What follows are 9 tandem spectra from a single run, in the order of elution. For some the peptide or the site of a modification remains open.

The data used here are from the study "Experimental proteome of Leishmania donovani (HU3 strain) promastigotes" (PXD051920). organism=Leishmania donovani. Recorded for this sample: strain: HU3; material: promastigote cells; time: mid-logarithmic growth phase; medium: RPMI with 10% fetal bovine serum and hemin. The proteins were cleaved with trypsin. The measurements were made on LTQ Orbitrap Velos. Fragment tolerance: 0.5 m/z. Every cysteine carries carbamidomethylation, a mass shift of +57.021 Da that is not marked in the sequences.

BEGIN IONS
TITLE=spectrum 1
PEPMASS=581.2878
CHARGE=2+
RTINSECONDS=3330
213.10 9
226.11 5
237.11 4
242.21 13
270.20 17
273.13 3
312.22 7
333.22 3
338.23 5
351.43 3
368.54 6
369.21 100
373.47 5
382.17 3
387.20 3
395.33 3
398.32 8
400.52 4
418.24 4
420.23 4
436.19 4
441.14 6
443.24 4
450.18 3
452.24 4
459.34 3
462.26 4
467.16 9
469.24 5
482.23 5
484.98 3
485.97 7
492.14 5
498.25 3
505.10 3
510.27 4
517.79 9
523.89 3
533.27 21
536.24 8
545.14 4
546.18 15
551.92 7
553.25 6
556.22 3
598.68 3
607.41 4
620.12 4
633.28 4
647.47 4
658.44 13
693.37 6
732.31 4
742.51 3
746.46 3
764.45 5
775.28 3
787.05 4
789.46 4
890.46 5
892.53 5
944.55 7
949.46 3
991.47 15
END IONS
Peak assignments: y3 +DAK (333.22), y4 +E (462.26), y5 +A (533.27), y7 +E[+14.0157]L (789.46), y9 +SD (991.47), b9 (944.55), b5-H2O (498.25)
Rank 1: VASDE[+14.0157]LAEDAK [30%]

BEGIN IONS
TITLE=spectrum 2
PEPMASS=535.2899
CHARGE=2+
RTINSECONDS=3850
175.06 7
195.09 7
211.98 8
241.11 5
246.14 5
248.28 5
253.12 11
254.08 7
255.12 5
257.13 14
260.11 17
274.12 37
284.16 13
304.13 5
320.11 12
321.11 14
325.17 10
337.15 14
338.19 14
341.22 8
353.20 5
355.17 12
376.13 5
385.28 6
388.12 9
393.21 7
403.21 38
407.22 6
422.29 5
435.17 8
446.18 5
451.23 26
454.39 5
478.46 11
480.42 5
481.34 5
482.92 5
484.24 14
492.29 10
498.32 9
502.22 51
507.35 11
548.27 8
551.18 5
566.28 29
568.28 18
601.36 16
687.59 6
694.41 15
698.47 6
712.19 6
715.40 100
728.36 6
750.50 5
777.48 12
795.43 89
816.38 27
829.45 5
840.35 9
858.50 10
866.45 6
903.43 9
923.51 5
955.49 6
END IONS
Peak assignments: y1 +R (175.06), y2 +E (304.13), y3 +V (403.21), y4 +V (502.22), y5 +V (601.36), y6 +N (715.40), y7 +E[+14.0157] (858.50), y8 +P (955.49), y8++ (478.46), b2 +NP (211.98), b3 +E[+14.0157] (355.17), b5 +NV (568.28), y3-H2O (385.28), y4-H2O (484.24), y6-NH3 (698.47), b2-NH3 (195.09), b3-H2O (337.15), b3-NH3 (338.19), b4-H2O (451.23), b5-NH3 (551.18)
Rank 1: NPE[+14.0157]NVVVER [90%]
Share of listed intensity explained: 43%

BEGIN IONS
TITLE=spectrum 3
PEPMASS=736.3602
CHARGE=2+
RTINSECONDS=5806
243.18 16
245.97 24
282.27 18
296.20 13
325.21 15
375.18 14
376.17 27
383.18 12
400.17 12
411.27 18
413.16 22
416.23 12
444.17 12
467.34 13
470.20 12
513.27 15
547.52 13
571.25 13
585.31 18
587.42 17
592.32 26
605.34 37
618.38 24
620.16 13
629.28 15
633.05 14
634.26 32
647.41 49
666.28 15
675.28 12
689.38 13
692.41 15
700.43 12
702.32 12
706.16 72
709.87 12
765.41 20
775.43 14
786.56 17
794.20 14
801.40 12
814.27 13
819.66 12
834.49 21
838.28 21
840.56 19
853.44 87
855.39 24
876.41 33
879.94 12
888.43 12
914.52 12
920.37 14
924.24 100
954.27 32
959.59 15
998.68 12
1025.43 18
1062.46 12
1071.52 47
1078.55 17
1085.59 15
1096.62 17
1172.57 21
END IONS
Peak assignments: y3 +SNR (376.17), y5 +SE (592.32), y6 +N (706.16), y7 +F (853.44), y9 +FA (1071.52), y12++ +ISQ (700.43), b4 (400.17), b6 +FA (618.38), b7 +F (765.41), b4-NH3 (383.18), b10-NH3 (1078.55)
Rank 1: AISQFAFNSESNR at M+1 [99%]
Share of listed intensity explained: 26%

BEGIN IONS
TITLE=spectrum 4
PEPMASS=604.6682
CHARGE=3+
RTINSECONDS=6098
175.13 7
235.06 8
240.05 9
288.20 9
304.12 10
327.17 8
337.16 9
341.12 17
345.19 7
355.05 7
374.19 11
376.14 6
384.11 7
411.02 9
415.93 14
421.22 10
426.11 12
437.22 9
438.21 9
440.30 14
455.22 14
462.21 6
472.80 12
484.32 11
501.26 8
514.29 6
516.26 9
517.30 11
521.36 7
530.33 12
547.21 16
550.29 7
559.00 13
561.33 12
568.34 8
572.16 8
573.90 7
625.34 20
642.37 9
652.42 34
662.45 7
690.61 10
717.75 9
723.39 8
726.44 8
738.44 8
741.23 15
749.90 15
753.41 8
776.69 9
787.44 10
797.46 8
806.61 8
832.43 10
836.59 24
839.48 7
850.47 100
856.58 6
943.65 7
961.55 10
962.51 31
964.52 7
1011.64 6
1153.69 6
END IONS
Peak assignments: y1 +R (175.13), y6 (652.42), y7 +T (753.41), y8 +P (850.47), b3 +AVR (327.17), b5 +PH (561.33), b6++ +W (374.19), b8 +TI (961.55), y8-H2O (832.43), y8++ or y4 (426.11)
Rank 1: AVRPHWTIPTPEGPPR at M+1 [99%]
Share of listed intensity explained: 28%

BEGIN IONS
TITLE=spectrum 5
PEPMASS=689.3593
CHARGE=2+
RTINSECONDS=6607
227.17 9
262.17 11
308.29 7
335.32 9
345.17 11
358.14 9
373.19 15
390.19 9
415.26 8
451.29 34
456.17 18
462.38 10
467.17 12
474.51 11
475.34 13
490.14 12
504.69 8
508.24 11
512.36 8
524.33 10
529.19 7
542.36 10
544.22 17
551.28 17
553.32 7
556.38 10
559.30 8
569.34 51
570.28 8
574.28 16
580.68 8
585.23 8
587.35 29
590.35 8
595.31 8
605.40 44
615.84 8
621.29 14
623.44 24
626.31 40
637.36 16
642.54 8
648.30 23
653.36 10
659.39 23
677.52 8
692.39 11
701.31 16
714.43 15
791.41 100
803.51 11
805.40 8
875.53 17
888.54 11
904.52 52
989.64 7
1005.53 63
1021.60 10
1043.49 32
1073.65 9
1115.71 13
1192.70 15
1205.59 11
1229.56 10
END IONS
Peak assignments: y3 +YLR (451.29), y5 +PE (677.52), y6 +N (791.41), y7 +L (904.52), y8 +T (1005.53), y10 +GE[+14.0157] (1205.59), b4 (373.19), b6 +TL (587.35), b7 +N (701.31), y5-H2O (659.39), b5-H2O (456.17), b6-H2O (569.34), a4 (345.17), a6 (559.30), b6-H2O M+1 (570.28)
Rank 1: ATGE[+14.0157]TLNPEYLR [85%]
Share of listed intensity explained: 41%

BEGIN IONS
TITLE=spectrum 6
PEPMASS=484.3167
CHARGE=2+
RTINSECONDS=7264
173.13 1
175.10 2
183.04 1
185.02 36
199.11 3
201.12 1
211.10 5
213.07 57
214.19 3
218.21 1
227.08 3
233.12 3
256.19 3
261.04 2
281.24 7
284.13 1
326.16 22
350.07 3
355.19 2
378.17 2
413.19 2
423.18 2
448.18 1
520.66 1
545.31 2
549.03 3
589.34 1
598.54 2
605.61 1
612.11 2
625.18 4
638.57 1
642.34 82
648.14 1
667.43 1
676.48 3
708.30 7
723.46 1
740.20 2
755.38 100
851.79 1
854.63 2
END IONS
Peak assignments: y6 (642.34), y7 +L (755.38), y7++ (378.17), b2 +IV (213.07), b3 +L (326.16), a2 (185.02)
Rank 1: IVLPAE[+14.0157]LAK [80%]

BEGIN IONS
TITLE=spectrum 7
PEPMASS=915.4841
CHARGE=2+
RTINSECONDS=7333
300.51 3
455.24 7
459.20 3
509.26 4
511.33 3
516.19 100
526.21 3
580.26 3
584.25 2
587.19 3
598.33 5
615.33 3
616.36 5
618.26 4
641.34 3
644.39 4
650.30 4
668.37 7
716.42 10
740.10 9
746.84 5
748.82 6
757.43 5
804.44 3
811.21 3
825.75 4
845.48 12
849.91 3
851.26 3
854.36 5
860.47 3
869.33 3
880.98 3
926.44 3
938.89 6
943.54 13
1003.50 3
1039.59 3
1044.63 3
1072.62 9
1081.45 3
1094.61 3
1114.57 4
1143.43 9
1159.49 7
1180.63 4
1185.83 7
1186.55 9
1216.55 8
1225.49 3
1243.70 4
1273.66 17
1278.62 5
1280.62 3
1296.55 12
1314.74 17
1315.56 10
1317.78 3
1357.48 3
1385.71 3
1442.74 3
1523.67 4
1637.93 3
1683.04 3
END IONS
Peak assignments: y4 (516.19), y5 +V (615.33), y6 +T (716.42), y8 +VQ (943.54), y9 +Q[+0.9840] (1072.62), y10 +S (1159.49), y11 +G (1216.55), y12 +G (1273.66), b12 (1114.57), b14 +TV (1314.74), y5-NH3 (598.33), y8-NH3 (926.44), y14-NH3 (1442.74), b10-H2O (869.33), b14-H2O (1296.55), b17-H2O (1637.93), b14 M+1 (1315.56)
Rank 1: LAADSVGGSQ[+0.9840]VQTVPMIR [50%]; alternatively LAADSVGGSQVQ[+0.9840]TVPMIR [40%]
The doubt is over which residue is modified.

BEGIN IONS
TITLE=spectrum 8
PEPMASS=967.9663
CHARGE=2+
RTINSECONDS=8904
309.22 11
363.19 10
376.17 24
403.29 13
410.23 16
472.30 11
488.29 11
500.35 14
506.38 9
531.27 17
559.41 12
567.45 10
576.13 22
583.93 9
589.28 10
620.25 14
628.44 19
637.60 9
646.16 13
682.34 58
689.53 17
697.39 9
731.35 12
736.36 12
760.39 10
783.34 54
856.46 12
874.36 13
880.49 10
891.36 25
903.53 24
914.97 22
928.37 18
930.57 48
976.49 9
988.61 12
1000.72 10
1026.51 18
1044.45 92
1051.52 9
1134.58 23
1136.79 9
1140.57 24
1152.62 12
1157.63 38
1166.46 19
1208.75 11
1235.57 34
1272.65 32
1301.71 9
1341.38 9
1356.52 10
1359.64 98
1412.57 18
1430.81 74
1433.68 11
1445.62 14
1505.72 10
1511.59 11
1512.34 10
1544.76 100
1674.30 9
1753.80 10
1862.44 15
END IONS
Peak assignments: y5 (567.45), y6 +N[+0.9840] (682.34), y7 +T (783.34), y8 +F (930.57), y9 +N (1044.45), y10 +L (1157.63), y11 +D (1272.65), y12 +S (1359.64), y13 +A (1430.81), y14 +N (1544.76), b6 (576.13), b9 +SDL (891.36), b11 +NF (1152.62), y9-H2O (1026.51), y10-NH3 (1140.57), y17-H2O (1753.80), b5-NH3 (488.29), b8-H2O (760.39), b9-NH3 (874.36), b11-H2O (1134.58), b12-H2O (1235.57), a4 (363.19)
Rank 1: YAGVNASDLNFTN[+0.9840]GSYLK [95%]
Share of listed intensity explained: 60%

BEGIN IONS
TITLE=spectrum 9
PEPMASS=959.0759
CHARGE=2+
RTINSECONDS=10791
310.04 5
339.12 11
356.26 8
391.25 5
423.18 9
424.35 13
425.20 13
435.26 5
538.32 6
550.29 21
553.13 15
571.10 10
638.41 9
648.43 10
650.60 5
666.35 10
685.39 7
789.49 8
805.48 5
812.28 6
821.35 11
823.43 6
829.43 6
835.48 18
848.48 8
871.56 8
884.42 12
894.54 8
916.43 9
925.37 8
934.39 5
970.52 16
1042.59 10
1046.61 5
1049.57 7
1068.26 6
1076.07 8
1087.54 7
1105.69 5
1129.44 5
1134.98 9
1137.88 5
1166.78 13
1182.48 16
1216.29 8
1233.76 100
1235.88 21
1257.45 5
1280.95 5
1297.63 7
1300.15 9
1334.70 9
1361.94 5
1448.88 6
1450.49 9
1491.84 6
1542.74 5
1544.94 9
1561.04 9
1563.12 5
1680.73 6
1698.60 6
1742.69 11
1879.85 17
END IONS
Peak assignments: y11 (1233.76), y12 +Q (1361.94), y13 +S (1448.88), y16++ +ILL (894.54), b3 +EIL (356.26), b14 (1561.04), y14-NH3 (1544.94), b5-H2O (538.32), b6-H2O (666.35), b10-NH3 (1087.54), b14-H2O (1542.74), y3-H2O or b3-NH3 (339.12)
Rank 1: EILLSQPPLLE[+14.0157]LEAPIK [25%]; alternatively EILLSQPPLLELE[+14.0157]APIK [10%]
The doubt is over which residue is modified.